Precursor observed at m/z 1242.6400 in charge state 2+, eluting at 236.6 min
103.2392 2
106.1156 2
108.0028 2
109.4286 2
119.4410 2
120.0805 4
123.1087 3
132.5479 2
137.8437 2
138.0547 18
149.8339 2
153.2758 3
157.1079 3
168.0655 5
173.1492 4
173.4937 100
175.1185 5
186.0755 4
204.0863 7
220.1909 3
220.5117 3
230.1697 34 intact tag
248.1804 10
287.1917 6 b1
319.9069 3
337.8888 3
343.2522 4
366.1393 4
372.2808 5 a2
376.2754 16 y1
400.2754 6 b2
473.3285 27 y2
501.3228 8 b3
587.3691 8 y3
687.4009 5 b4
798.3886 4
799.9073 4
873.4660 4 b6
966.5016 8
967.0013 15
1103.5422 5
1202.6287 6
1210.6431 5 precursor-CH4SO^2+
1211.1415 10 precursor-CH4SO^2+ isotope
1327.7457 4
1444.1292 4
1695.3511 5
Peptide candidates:
  [TMT6plex]-GITWGEETLM[Oxidation]EYLENPK[TMT6plex] (prob. 0.99)
PTMs: a TMT 6/10/11-plex tag on the N-terminus, oxidation on M10 and a TMT 6/10/11-plex tag on K17
Monoisotopic mass: 2483.2660 Da
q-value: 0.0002
Measured neutral mass: 2483.265 Da
Residues whose order the peaks leave open: G5-E6, E7-E14

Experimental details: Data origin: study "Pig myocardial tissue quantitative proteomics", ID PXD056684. The specimen is from Sus scrofa domesticus. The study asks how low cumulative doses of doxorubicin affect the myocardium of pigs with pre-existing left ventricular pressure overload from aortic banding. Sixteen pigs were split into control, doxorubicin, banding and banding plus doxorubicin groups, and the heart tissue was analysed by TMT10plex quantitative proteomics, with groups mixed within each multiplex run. The sample: strain: Large White; material: myocardial tissue. The protease used was trypsin. Peptides were fragmented with HCD and the spectra were recorded on Orbitrap Fusion.